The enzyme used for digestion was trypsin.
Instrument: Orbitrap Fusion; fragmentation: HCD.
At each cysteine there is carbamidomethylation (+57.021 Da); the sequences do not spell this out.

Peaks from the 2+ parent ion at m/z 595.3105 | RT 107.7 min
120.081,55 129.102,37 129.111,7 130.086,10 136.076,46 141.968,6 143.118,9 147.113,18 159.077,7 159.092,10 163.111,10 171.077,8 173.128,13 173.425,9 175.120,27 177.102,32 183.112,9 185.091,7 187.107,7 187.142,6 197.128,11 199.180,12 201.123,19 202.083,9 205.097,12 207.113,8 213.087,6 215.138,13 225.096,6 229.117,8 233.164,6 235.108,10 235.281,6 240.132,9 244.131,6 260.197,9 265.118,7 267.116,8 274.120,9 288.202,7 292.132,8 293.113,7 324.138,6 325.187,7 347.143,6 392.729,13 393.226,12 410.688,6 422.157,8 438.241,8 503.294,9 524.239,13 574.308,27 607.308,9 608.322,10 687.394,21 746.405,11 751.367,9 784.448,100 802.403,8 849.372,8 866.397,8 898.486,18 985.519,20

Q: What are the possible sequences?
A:
* GFSNPINWVR, 99%

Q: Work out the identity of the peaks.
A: y6 = 784.448 | immonium F = 120.081 | a2 = 177.102 | y4 = 574.308 | y1 = 175.120 | y5 = 687.394 | y8 = 985.519 | y7 = 898.486 | y6++ = 392.729 | b2 = 205.097 | immonium W = 159.092 | int. FS = 235.108 | b3-H2O = 274.120 | int. SN = 202.083 | b3 = 292.132 | int. FS-CO = 207.113 | int. NPI = 325.187

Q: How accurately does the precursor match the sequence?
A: The m/z should be 595.3093 in theory, so the error is +2.1 ppm.

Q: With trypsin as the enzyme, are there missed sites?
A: Zero.

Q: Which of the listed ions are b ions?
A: b2 and b3.